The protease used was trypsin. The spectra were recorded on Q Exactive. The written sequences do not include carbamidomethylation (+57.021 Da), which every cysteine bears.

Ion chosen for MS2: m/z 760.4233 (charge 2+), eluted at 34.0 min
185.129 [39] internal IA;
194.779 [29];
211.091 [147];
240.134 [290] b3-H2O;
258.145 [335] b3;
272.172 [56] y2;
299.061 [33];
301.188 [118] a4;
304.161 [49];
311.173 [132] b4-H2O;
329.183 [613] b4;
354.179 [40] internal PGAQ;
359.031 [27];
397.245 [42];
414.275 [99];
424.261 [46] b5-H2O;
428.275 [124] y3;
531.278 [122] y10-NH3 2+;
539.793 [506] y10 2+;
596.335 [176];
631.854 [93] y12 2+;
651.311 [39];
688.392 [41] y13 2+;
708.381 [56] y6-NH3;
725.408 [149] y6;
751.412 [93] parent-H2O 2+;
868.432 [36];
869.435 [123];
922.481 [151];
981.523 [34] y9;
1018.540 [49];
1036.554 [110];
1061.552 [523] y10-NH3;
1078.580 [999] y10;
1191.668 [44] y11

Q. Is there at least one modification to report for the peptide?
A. No modification to report.

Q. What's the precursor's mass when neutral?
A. By the relation M = (m/z − 1.00728) × 2, M is 1518.832 Da.

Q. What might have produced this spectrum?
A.
1. GSIALPGAQPAERPR [very strong, 98%]

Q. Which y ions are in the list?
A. y2, y3, y6, y9, y10, y11, y12 and y13.

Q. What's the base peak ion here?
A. Peak m/z 1078.580 -> y10: the last 10 residues (PGAQPAERPR), charge 1+.

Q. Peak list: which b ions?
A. b3 and b4.